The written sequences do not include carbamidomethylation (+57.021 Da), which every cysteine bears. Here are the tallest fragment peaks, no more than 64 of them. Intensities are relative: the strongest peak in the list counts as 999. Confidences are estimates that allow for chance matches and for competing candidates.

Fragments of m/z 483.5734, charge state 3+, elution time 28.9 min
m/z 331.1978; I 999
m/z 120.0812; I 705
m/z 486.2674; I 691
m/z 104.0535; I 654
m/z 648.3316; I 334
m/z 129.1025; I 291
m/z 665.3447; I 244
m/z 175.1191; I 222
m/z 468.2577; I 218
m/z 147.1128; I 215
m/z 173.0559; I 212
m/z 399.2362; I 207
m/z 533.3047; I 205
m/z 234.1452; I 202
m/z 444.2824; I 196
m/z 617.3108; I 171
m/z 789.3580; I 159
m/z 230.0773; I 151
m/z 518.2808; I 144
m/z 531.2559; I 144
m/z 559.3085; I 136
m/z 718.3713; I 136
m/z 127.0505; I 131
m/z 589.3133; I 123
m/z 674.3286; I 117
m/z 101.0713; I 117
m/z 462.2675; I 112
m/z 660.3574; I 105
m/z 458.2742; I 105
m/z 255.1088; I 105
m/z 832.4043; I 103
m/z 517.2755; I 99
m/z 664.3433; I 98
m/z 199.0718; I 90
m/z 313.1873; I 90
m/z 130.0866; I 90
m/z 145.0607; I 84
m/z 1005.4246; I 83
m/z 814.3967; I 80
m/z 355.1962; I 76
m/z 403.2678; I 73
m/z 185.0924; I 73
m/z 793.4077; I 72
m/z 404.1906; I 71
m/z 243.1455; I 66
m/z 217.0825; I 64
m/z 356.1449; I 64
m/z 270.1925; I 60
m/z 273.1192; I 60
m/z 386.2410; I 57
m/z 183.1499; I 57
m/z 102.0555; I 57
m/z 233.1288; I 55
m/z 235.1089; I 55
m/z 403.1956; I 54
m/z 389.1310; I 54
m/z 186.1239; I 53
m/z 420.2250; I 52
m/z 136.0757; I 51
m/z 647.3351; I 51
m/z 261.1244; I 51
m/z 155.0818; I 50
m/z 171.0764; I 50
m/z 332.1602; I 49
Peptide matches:
  RLESMGDTDIPSK - 99%
Formula: C59H101N17O23S
Calculated monoisotopic mass: 1447.6977 Da
Mass error: +0.5 ppm
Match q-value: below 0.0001
Protein: Transcriptional repressor NrdR (nrdR, A1B2B8)
Position in protein: 94-106
Taxon: Paracoccus denitrificans
Neutral mass: 1447.698 Da
Peak annotations: y1 (147.1128), y2 (234.1452), y3 (331.1978), y4 (444.2824), y5 (559.3085), y6 (660.3574), y8 (832.4043), b2 (270.1925), b3 (399.2362), b4 (486.2674), b5 (617.3108), b6 (674.3286), b7 (789.3580), b9 (1005.4246), y1-H2O (129.1025), y1-NH3 (130.0866), y3-H2O (313.1873), y8-H2O (814.3967), b4-H2O (468.2577), a4 (458.2742), a5 (589.3133), int PS (185.0924), int ES-H2O (199.0718), int ES (217.0825), int GDTD (389.1310), E immonium (102.0555), M immonium (104.0535)
Likely also present: GDGAFLNDR/2 at m/z 482.73, with b2 (173.0559), y1 (175.1191), b3 (230.0773), y3 (404.1906), y4 (517.2755), y5 (664.3433)

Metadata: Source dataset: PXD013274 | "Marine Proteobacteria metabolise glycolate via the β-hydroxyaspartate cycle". Sample species: Paracoccus denitrificans PD1222. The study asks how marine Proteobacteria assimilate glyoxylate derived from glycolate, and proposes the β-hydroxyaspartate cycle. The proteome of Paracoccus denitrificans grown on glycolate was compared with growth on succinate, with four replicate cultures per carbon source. Conditions of this sample: strain: PD1222; material: cells; time: mid-exponential phase; extract: SDS lysate, tryptic peptides (SP3). Cleavage enzyme: trypsin. Instrument | Q Exactive.